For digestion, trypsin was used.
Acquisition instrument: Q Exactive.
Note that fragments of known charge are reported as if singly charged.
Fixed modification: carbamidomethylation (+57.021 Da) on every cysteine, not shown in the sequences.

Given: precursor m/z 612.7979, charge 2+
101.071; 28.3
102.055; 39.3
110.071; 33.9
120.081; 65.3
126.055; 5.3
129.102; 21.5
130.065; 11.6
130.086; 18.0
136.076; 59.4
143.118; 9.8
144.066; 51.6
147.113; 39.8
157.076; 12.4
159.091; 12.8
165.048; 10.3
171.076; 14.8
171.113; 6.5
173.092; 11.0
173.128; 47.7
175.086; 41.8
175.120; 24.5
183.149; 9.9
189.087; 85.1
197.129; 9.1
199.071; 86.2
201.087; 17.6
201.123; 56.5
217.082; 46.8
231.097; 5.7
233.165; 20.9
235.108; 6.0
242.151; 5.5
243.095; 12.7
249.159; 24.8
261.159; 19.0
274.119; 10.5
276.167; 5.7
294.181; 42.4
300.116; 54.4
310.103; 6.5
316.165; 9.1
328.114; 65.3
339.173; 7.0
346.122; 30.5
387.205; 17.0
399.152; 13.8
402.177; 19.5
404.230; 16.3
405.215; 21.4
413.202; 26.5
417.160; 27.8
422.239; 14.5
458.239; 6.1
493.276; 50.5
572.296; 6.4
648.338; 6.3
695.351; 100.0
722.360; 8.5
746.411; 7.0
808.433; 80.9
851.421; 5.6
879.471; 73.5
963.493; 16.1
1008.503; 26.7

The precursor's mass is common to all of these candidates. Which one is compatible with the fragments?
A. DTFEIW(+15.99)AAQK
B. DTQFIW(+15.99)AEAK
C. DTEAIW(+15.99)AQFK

C, namely DTEAIW(+15.99)AQFK. Counting the matched b and y ions gives 3 for A, 3 for B and 10 for C.

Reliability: fairly confident, 90%
Marked peaks: 101.071: imm(Q); 102.055: imm(E); 120.081: imm(F); 129.102: y1-H2O; 130.086: y1-NH3; 147.113: y1; 159.091: imm(W); 173.092: int EA-CO; 189.087: a2; 199.071: b2-H2O; 201.087: int EA; 217.082: b2; 231.097: int TE; 274.119: int W(+15.99)A; 294.181: y2; 316.165: int IW(+15.99); 328.114: b3-H2O; 346.122: b3; 387.205: int AIW(+15.99); 399.152: b4-H2O; 402.177: int W(+15.99)AQ; 404.230: y3-H2O; 405.215: y3-NH3; 417.160: b4; 422.239: y3; 458.239: int AIW(+15.99)A; 493.276: y4; 695.351: y5; 808.433: y6; 879.471: y7